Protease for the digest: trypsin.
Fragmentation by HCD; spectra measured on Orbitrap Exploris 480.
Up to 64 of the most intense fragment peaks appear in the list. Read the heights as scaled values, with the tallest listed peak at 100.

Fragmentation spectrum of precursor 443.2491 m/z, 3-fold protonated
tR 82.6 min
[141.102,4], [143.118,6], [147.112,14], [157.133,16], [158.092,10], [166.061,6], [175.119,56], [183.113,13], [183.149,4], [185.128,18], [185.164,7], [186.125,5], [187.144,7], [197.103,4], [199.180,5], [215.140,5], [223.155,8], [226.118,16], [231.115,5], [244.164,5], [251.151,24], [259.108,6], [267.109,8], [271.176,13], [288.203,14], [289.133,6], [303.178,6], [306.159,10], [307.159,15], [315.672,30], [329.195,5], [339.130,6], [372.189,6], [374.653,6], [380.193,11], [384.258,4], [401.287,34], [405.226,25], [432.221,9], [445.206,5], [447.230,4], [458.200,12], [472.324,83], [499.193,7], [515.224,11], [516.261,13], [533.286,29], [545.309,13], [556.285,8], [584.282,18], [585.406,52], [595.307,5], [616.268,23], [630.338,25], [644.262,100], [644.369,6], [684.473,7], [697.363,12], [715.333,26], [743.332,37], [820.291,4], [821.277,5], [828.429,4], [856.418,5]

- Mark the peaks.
  y1 +R 175.12 | y2 +L 288.20 | y3 +L 401.29 | y4 +A 472.32 | y5 +L 585.41 | y6 +V 684.47 | y9^3 +DGE 329.20 | b4 458.20 | b5 +G 515.22 | b6 +E 644.26 | b7 +V 743.33 | b8 +L 856.42 | y1-17 158.09 | y2-17 271.18 | y3-17 384.26 | b2-17 197.10 | a6 616.27 | a7 715.33 | int LA-28 157.13 | int LA 185.13

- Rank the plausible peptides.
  {"GREDGEVLALLR": "99%"}